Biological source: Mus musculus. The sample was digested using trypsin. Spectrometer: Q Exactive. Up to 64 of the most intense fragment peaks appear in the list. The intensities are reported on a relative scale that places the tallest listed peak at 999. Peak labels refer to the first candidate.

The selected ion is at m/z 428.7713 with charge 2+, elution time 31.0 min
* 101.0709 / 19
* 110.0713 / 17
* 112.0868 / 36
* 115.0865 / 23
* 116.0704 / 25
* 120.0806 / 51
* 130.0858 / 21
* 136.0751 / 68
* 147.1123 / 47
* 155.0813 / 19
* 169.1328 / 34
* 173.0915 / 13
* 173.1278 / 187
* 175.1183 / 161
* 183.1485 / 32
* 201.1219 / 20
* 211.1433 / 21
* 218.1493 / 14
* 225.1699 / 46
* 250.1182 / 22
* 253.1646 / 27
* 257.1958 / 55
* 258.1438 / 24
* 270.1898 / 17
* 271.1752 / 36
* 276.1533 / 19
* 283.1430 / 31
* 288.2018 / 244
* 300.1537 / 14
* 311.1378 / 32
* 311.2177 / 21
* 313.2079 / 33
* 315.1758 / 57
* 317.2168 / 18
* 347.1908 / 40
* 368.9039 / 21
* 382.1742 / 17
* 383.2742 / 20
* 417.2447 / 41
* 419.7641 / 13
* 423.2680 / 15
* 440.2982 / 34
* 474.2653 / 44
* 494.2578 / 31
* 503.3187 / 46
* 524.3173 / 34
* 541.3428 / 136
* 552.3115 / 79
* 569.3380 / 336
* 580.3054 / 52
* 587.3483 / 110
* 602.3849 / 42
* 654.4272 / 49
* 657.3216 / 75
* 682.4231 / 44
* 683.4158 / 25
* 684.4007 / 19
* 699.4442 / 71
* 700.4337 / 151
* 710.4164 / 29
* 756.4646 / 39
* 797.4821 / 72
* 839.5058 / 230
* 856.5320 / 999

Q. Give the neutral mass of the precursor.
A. (m/z − 1.00728) × 2 = 855.528 Da.

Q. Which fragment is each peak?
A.
  175.12 y1+
  288.20 y2+
  417.24 y3+
  474.27 y4+
  587.35 y5+
  700.43 y6+
  270.19 b2+
  383.27 b3+
  440.30 b4+
  569.34 b5+
  682.42 b6+
  271.18 y2-NH3+
  253.16 b2-NH3+
  423.27 b4-NH3+
  552.31 b5-NH3+
  541.34 a5+
  654.43 a6+
  419.76 precursor-H2O++
  856.53 precursor+
  300.15 int IGE
  112.09 imm(R-NH3)

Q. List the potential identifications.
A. RLIGELR - very high, 99%

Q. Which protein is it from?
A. Titin (Ttn, A2ASS6), residues 24578 to 24584.